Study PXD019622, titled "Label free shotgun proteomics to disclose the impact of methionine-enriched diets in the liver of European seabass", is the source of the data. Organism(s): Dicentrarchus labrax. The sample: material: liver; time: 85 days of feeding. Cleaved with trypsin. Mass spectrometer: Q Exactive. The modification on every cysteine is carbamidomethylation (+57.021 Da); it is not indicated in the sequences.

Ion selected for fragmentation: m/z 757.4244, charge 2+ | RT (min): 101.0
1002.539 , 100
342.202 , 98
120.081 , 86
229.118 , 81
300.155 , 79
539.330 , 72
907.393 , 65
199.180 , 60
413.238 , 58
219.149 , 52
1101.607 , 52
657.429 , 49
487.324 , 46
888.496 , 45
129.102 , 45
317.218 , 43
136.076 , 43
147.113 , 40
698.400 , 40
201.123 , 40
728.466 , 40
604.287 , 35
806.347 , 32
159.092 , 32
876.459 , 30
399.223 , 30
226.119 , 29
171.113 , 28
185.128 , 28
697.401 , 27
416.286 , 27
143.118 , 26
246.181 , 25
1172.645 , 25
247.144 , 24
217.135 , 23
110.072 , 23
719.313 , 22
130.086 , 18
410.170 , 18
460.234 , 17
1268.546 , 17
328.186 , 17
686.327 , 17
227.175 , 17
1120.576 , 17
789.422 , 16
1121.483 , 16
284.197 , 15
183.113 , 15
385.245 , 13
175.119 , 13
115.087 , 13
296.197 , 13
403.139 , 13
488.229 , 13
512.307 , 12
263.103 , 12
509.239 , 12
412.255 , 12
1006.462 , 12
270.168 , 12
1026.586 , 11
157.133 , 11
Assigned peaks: [(147.113, "y(1) +K"), (246.181, "y(2) +V"), (317.218, "y(3) +A"), (416.286, "y(4) +V"), (487.324, "y(5) +A"), (657.429, "y(7) +GI"), (728.466, "y(8) +A"), (888.496, "y(9) +C"), (1002.539, "y(10) +N"), (1101.607, "y(11) +V"), (1172.645, "y(12) +A"), (229.118, "b(2) +LD"), (342.202, "b(3) +L"), (413.238, "b(4) +A"), (512.307, "b(5) +V"), (129.102, "y(1)-18"), (130.086, "y(1)-17"), (201.123, "a(2)"), (385.245, "a(4)"), (284.197, "internal LAV"), (300.155, "internal DLA"), (399.223, "internal DLAV"), (403.139, "internal NCAG")]
What it could be:
- LDLAVNCAGIAVAVK [99%]
Modifications: only the fixed ones
Cleavages seen: 12 of 14
From protein: 3-hydroxyacyl-CoA dehydrogenase type-2 (A0A8P4GI44)
Organism: Dicentrarchus labrax
Precursor neutral mass: 1512.834 Da